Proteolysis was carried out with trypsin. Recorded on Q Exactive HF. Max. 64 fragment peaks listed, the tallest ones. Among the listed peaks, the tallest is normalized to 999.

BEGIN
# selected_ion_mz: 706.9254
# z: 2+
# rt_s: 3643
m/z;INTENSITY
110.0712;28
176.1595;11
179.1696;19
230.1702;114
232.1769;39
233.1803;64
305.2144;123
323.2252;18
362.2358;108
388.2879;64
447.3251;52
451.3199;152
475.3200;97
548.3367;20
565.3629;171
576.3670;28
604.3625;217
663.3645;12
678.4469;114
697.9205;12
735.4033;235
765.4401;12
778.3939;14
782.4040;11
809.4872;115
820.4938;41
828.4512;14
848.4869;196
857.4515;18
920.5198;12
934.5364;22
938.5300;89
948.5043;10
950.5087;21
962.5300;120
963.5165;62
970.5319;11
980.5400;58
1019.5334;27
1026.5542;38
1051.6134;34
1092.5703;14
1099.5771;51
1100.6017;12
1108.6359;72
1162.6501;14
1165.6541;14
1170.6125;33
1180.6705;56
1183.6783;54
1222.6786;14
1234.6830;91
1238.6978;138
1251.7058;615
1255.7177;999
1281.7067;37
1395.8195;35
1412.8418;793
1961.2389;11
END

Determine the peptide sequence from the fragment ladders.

The neutral mass calculated from the precursor m/z 706.9254 and charge 2+ is 1411.836 Da.

Beginning at water plus a proton (19.018), read the y ions from the C-terminus:
y1 451.3199: +432.3021 = K(+304.21)
y2 565.3629: +114.0430 = N
y3 678.4469: +113.0840 = L/I
y4 809.4872: +131.0403 = M
y5 938.5300: +129.0428 = E
y6 1051.6134: +113.0834 = L/I
Interval from the last y ion to the full peptide (MH+): 361.23 = G with the terminal +304.21

b series, read from the N-terminus, starting from a proton (1.007):
b1 362.2358: +361.2285 = G with the terminal +304.21
b2 475.3200: +113.0842 = L/I
b3 604.3625: +129.0425 = E
b4 735.4033: +131.0408 = M
b5 848.4869: +113.0836 = L/I
b6 962.5300: +114.0431 = N
Final b -> MH+ less water: 432.30 = K(+304.21)

The matched peptide is (+304.21)-GIEMLNK(+304.21), calculated mass 1411.835 Da. The masses do not tell L from I, so that choice is not read from the ladders.

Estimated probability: 99%
Peak assignments:
- 451.3199: y1
- 565.3629: y2
- 678.4469: y3
- 809.4872: y4
- 938.5300: y5
- 1051.6134: y6
- 362.2358: b1
- 475.3200: b2
- 604.3625: b3
- 735.4033: b4
- 848.4869: b5
- 962.5300: b6
- 548.3367: y2-NH3
- 920.5198: y5-H2O
- 447.3251: a2
- 576.3670: a3
- 820.4938: a5
- 934.5364: a6
- 697.9205: precursor-H2O++
- 1412.8418: precursor
- 305.2144: tag ion